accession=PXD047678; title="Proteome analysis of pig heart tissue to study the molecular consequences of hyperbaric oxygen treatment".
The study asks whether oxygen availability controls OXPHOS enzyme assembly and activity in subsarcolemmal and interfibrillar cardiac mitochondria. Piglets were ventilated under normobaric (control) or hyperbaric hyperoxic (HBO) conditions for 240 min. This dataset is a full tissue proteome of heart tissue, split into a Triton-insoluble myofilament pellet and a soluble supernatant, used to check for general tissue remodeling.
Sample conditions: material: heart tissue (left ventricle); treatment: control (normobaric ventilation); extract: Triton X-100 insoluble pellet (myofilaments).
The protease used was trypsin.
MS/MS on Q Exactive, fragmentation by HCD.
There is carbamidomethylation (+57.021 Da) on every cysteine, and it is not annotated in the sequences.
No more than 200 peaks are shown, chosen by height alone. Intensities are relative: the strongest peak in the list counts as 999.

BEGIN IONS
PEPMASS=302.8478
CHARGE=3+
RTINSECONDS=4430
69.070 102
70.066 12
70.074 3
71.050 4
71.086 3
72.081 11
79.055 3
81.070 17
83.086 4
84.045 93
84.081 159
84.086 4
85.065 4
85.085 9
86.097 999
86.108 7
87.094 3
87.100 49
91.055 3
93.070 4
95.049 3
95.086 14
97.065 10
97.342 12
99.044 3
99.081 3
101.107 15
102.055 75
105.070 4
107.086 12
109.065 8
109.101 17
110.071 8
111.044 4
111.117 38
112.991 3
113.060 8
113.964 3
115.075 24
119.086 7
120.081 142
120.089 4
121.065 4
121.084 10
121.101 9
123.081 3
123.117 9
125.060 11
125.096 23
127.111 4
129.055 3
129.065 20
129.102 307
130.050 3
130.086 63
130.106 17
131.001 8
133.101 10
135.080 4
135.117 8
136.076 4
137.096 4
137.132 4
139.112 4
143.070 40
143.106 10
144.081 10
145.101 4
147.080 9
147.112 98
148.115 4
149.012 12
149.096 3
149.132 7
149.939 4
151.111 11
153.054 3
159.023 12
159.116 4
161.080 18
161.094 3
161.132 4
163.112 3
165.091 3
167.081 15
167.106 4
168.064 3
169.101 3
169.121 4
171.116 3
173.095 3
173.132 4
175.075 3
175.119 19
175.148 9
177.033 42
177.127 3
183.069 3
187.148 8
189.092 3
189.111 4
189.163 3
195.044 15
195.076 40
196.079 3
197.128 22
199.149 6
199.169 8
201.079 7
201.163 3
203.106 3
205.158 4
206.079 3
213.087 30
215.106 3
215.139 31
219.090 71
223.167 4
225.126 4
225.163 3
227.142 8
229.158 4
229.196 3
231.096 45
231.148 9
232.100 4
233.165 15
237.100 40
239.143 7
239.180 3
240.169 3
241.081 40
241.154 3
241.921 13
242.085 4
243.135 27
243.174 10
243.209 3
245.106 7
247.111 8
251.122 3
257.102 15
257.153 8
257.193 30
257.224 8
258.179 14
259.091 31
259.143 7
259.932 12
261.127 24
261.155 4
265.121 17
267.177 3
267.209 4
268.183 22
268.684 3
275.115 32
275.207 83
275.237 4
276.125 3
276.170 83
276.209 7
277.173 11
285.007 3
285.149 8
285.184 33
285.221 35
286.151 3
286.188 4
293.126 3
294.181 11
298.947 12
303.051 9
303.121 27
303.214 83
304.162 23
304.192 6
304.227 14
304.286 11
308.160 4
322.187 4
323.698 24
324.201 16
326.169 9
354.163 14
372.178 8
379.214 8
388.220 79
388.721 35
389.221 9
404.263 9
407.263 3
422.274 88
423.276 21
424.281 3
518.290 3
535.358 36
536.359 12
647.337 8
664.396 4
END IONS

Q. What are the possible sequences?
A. IEEIFKK
Confidence in the match: 0.99

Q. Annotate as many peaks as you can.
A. y1 at 147.112, y2 at 275.207, y3 at 422.274, y4 at 535.358, y4++ at 268.183, y5 at 664.396, b2 at 243.135, b3 at 372.178, y1-H2O at 129.102, y1-NH3 at 130.086, y2-NH3 at 258.179, y3-H2O at 404.263, y5-H2O++ at 323.698, y6-H2O++ at 388.220, b2-H2O at 225.126, b3-H2O at 354.163, a2 at 215.139, internal EE-CO at 231.096, internal EE-H2O at 241.081, internal EE at 259.091, internal FK at 276.170, immonium E-H2O at 84.045, immonium K-NH3 at 84.081, immonium L/I at 86.097, immonium K at 101.107, immonium E at 102.055, immonium F at 120.081, immonium K-NH3 M+1 at 85.085, immonium L/I M+1 at 87.100, immonium F M+1 at 121.084, y1-H2O M+1 at 130.106, y1 M+1 at 148.115, internal EE-CO M+1 at 232.100, internal EE-H2O M+1 at 242.085, y4++ M+1 at 268.684, internal FK M+1 at 277.173, y5-H2O++ M+1 at 324.201, y6-H2O++ M+1 at 388.721, y6-H2O++ M+2 at 389.221, y3 M+1 at 423.276, y3 M+2 at 424.281, y4 M+1 at 536.359

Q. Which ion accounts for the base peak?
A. The ion immonium L/I accounts for m/z 86.097: the immonium ion of leucine or isoleucine.